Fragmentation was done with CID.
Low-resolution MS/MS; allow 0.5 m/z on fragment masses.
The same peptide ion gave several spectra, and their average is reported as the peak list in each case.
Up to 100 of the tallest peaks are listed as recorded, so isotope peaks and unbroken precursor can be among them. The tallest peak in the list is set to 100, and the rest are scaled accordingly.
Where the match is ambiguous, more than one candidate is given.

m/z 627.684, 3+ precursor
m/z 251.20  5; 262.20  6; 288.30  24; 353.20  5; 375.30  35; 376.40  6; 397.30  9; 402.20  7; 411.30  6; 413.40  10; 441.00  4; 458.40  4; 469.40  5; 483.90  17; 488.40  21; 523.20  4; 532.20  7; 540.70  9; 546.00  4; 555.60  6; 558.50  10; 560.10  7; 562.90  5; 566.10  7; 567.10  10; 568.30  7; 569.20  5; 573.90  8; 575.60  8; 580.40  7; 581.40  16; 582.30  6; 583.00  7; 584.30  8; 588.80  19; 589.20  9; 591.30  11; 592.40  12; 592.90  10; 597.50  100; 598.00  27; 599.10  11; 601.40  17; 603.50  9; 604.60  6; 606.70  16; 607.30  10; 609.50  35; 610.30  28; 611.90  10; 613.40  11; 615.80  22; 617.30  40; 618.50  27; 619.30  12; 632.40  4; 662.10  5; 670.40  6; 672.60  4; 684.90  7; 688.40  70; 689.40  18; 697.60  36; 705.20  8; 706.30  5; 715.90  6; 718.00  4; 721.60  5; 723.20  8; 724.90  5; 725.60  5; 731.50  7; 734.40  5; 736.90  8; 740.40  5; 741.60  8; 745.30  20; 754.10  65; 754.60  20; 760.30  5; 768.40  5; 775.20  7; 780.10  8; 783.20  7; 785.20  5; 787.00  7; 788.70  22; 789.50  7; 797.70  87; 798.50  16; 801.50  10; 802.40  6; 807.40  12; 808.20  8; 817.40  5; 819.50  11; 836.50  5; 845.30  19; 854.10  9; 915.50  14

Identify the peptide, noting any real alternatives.
HLPPLFNFNLAELSIR, probability 99%

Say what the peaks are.
597.50 b10 2+ | 797.70 b14 2+ | 688.40 y6 | 754.10 b13 2+ | 617.30 y5 | 697.60 b12 2+ | 375.30 y3 | 288.30 y2 | 488.40 y4 | 689.40 y6 iso1 | 483.90 b8 2+ | 915.50 y8 | 819.50 b7 | 801.50 y7 | 558.50 b5 | 854.10 b15 2+ | 670.40 y6-H2O | 802.40 y7 iso1 | 376.40 y3 iso1 | 251.20 b2 | 458.40 y8 2+

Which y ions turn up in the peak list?
y2, y3, y4, y5, y6, y7 and y8.

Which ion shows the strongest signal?
What appears at m/z 597.50 is b10 2+, namely the first 10 residues (HLPPLFNFNL), charge 2+.